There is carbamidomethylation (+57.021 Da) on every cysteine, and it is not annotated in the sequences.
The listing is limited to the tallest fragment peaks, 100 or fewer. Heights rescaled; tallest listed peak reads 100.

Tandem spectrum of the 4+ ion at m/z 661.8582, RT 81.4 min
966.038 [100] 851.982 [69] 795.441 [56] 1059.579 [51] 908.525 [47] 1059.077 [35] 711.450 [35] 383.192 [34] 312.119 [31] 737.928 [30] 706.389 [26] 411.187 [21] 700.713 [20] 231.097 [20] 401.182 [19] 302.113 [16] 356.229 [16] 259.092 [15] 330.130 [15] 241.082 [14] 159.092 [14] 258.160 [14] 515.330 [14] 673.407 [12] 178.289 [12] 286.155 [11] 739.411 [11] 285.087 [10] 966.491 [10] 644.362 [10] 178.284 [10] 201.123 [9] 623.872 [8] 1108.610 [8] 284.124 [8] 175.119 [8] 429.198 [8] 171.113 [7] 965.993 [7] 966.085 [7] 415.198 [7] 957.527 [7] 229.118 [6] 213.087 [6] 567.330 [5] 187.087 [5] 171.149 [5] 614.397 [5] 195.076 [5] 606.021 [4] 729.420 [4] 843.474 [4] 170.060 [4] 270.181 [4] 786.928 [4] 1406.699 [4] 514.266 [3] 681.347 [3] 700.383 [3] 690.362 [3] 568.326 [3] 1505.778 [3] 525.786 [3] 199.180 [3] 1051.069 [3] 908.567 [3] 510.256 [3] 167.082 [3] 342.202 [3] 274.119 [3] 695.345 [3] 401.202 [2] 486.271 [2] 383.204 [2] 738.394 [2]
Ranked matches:
#1 EEAVVWDILDEVIREHPVLLNR [0.99]
Calculated mass: 2643.4021 Da; Error: +0.6 ppm; Intensity explained: 82%; Cleavages seen: 16 of 21; Protein's organism: Escherichia coli; Measured neutral mass: 2643.404 Da; Order not fixed by the main ion series: R14-H16, L19-N21
Marked peaks: 159.092 -> Imm-W | 171.113 -> int(AV) | 175.119 -> y1 | 201.123 -> int(DI-28) | 229.118 -> int(DI) | 231.097 -> a2 | 241.082 -> b2-18 | 258.160 -> int(VW-28) | 259.092 -> b2 | 270.181 -> int(AVV) | 274.119 -> int(WD-28) | 286.155 -> int(VW) | 302.113 -> int(WD) | 312.119 -> b3-18 | 330.130 -> b3 | 342.202 -> int(DIL) | 356.229 -> y6(2+) | 401.182 -> int(VWD) | 401.202 -> a4 | 411.187 -> b4-18 | 415.198 -> int(WDI) | 429.198 -> b4 | 510.256 -> b5-18 | 514.266 -> int(VWDI) | 515.330 -> y4 | 567.330 -> y9(2+) | 568.326 -> y14(3+) | 606.021 -> y15(3+) | 614.397 -> y5 | 623.872 -> y10(2+) | 644.362 -> y16(3+) | 673.407 -> y11(2+) | 706.389 -> y17(3+) | 711.450 -> y6 | 729.420 -> y12-17(2+) | 737.928 -> y12(2+) | 739.411 -> y18(3+) | 786.928 -> y13-17(2+) | 795.441 -> y13(2+) | 843.474 -> y14-17(2+) | 851.982 -> y14(2+) | 908.525 -> y15(2+) | 957.527 -> y16-17(2+) | 966.038 -> y16(2+) | 1059.077 -> y17(2+) | 1059.579 -> y17(2+)+i | 1108.610 -> y18(2+)

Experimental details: Biological source: Escherichia coli. Recorded for this sample: run type: fraction series; strain: K12; material: affinity pull-down eluate from cell lysate; genotype: SPA-tagged nusG; treatment: anti-FLAG pull-down, bait NusG; extract: sulfo-SDA crosslinked tryptic peptides, peptide size exclusion fraction; fraction: SEC fraction 07. Proteins were digested with trypsin. Spectrometer: Orbitrap Fusion Lumos.